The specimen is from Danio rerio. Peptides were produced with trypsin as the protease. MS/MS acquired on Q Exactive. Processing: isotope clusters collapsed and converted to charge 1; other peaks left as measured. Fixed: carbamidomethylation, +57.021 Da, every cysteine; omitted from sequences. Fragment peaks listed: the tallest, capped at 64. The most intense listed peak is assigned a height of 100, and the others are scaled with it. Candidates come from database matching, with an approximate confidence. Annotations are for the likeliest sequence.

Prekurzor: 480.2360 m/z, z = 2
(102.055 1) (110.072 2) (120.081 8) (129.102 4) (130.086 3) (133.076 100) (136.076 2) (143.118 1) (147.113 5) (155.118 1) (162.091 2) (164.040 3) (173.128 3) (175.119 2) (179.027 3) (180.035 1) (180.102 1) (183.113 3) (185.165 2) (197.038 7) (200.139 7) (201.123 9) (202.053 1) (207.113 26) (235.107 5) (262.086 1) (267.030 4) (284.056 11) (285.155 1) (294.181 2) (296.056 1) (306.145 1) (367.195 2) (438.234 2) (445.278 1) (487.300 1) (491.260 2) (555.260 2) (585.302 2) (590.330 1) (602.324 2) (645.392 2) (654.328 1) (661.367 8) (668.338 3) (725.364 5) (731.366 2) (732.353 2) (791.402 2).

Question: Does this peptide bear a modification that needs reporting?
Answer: Yes, list oxidation on M6.

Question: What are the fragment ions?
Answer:
120.08  imm. F
129.10  y1-H2O+
130.09  y1-NH3+
147.11  y1+
207.11  a2+
235.11  b2+
285.16  int. AVN
294.18  y2+
306.15  b3+
491.26  y4-CH4SO+
555.26  y4+
590.33  y5-CH4SO+
654.33  y5+
661.37  y6-CH4SO+
725.36  y6+

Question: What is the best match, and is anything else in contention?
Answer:
1. SFAVNM(ox)FK | firm

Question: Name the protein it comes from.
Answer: Very long-chain specific acyl-CoA dehydrogenase, mitochondrial (acadvl, A0AB32TU96), residues 77 to 84.

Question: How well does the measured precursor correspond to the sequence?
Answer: Theory gives m/z 480.2364; the error is then -0.8 ppm.